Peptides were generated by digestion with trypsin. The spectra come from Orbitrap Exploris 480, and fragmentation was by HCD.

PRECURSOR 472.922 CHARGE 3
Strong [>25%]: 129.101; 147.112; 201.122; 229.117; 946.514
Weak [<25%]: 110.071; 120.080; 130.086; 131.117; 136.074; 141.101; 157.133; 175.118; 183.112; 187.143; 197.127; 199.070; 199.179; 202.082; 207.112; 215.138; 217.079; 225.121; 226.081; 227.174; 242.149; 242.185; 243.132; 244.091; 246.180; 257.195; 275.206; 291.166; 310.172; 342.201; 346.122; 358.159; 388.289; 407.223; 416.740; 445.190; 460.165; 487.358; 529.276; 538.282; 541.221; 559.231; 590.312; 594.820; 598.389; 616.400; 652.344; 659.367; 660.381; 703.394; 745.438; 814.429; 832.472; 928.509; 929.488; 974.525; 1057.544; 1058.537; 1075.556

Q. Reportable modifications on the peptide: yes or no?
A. The answer is no.

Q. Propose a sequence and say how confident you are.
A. IDLENSEEVLKK
P(correct): 0.99

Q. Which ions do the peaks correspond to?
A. y1 = 147.112; y2 = 275.206; y3 = 388.289; y4 = 487.358; y5 = 616.400; y6 = 745.438; y7 = 832.472; y7++ = 416.740; y8 = 946.514; y9 = 1075.556; y9++ = 538.282; y10++ = 594.820; b2 = 229.117; b3 = 342.201; y1-H2O = 129.101; y1-NH3 = 130.086; y2-H2O = 257.195; y5-H2O = 598.389; y8-H2O = 928.509; y8-NH3 = 929.488; y9-H2O = 1057.544; y9-NH3 = 1058.537; y9-H2O++ = 529.276; a2 = 201.122; SE-H2O internal = 199.070; NS internal = 202.082; LE-CO internal = 215.138; SE internal = 217.079; LE-H2O internal = 225.121; EN-H2O internal = 226.081; LK internal = 242.185; LE internal = 243.132; EN internal = 244.091; SEE internal = 346.122; DLE internal = 358.159; SEEV internal = 445.190; ENSE internal = 460.165

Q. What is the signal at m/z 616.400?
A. You are looking at y5 at m/z 616.400, which corresponds to the last 5 residues (EVLKK), charge 1+.

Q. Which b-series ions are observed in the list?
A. b2 and b3.

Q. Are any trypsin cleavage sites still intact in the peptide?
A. 1 (after K11).

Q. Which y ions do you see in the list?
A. y1, y2, y3, y4, y5, y6, y7, y8, y9 and y10.